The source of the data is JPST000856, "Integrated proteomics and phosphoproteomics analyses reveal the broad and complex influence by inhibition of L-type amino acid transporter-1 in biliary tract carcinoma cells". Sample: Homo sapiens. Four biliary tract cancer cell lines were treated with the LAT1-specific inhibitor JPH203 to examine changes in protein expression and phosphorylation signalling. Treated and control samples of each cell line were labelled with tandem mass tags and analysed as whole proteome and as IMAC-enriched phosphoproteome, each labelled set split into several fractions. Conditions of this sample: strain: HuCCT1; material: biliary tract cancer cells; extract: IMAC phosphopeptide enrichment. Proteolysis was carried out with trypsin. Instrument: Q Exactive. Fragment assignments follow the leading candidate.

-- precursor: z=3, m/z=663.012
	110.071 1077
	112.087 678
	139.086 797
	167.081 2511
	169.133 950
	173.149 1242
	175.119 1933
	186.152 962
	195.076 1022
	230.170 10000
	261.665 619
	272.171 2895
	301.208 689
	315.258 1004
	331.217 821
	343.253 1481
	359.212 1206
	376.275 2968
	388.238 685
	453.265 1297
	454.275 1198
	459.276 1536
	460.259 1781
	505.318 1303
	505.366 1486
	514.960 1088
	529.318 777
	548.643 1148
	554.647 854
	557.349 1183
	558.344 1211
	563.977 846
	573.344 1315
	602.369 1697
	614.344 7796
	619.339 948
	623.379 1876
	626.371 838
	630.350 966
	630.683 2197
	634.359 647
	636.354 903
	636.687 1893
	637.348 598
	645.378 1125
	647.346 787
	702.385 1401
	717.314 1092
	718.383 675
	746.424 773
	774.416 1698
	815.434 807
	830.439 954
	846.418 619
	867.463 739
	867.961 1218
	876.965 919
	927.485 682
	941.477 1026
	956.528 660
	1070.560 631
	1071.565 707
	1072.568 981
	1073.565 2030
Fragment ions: 112.087 R-NH3 immonium; 230.170 whole tag; 331.217 a1; 359.212 b1; 460.259 b2; 573.344 b3; 630.350 precursor-H3PO4^3; 702.385 b4; 830.439 b5; 941.477 b11^2
What it could be:
- [TMT6plex]-ETIEQEK[TMT6plex]RS[Phospho]EIS	medium
- [TMT6plex]-ETIEQEK[TMT6plex]RSEIS[Phospho]	very low
Source protein: Thymosin beta-10 (TMSB10, P63313); Taxon: Homo sapiens; Measured neutral mass: 1986.014 Da